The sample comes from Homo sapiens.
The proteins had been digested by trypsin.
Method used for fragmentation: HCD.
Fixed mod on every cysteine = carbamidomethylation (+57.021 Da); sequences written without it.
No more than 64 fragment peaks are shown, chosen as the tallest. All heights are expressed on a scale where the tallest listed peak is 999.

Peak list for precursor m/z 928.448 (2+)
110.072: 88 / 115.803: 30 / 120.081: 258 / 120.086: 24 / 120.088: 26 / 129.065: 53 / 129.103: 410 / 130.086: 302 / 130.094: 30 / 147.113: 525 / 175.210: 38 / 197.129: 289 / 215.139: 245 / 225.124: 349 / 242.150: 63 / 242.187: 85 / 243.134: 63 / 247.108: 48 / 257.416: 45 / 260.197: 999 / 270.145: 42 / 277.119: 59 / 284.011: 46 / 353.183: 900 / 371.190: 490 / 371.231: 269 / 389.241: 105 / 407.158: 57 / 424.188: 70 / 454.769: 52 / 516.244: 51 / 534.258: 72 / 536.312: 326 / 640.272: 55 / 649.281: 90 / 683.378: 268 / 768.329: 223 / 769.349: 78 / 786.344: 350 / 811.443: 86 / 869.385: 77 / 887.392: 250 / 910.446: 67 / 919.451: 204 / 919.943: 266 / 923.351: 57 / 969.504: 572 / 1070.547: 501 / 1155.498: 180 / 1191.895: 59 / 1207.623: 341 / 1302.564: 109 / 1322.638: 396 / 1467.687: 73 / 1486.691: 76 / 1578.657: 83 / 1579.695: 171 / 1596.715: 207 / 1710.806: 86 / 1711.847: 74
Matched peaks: y1 147.11, y2 260.20, y3 389.24, y4 536.31, y5 683.38, y6 811.44, y8 969.50, y9 1070.55, y10 1207.62, y11 1322.64, b2 243.13, b3 371.19, b4 534.26, b5 649.28, b6 786.34, b7 887.39, b13 1596.72, y1-H2O 129.10, y1-NH3 130.09, y2-H2O 242.19, y3-H2O 371.23, y12-H2O 1467.69, b2-H2O 225.12, b3-H2O 353.18, b4-H2O 516.24, b6-H2O 768.33, b7-H2O 869.39, b10-H2O 1155.50, b11-H2O 1302.56, b13-NH3 1579.70, a2 215.14, p-H2O 2+ 919.45, p-NH3 2+ 919.94, internal-LQ 242.15, internal-FE 277.12, internal-QYN(deam) 407.16, internal-FFE 424.19, imm H 110.07, imm F 120.08
Likeliest peptide: ELQYN(deam)HTGTQFFEIK
ID confidence: 0.99
Lower-ranked matches: nothing close
Chemical formula: C85H122N20O27
Bond coverage: 12 of 14
Protein's organism: Homo sapiens
Measured neutral mass: 1854.881 Da
Order taken from the database: E1-L2, G8-T9